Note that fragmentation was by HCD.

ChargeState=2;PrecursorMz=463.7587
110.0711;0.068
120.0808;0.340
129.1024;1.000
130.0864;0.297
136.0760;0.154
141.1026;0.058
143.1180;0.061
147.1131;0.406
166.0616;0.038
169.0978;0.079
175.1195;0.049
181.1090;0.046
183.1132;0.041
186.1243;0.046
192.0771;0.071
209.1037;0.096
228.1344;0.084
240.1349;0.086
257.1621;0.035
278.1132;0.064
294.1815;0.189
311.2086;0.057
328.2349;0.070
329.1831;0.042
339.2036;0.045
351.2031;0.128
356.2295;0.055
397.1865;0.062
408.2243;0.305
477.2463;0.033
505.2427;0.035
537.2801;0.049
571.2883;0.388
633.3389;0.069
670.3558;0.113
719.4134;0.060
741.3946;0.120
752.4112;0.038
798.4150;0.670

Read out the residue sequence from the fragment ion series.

From precursor m/z 463.7587 and charge 2+, the neutral mass comes to 925.503 Da.

The y series is read from the C-terminus and starts from water plus a proton (19.018):
y1 147.1131: +128.0953 = K
y2 294.1815: +147.0684 = F
y3 351.2031: +57.0216 = G
y4 408.2243: +57.0212 = G
y5 571.2883: +163.0640 = Y
y6 670.3558: +99.0675 = V
y7 741.3946: +71.0388 = A
y8 798.4150: +57.0204 = G
Final y -> MH+: 128.10 = K

b series, N-terminal residue first, counted from a proton (1.007):
b2 186.1243: +185.1170 = a gap (could be G + K, in either order)
b3 257.1621: +71.0378 = A
b4 356.2295: +99.0674 = V
b? 633.3389: +277.1094 = a gap (could be N + Y, in either order)
The whole peptide (MH+ - H2O) lies 275.16 above the last b ion, matching a gap (could be F + K, in either order)

The peptide KGAVYGGFK is the match, with a theoretical mass of 925.502 Da.

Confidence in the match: secure, 99%
Ions assigned: y1-H2O at 129.1024, y8 at 798.4150, y1 at 147.1131, y5 at 571.2883, F immonium at 120.0808, y4 at 408.2243, y1-NH3 at 130.0864, y2 at 294.1815, Y immonium at 136.0760, y3 at 351.2031, y7 at 741.3946, y6 at 670.3558, b3-NH3 at 240.1349, internal GAV at 228.1344, b2-NH3 at 169.0978, a4 at 328.2349, b7 at 633.3389, internal YGG at 278.1132, b4 at 356.2295, b2 at 186.1243, b4-NH3 at 339.2036, b3 at 257.1621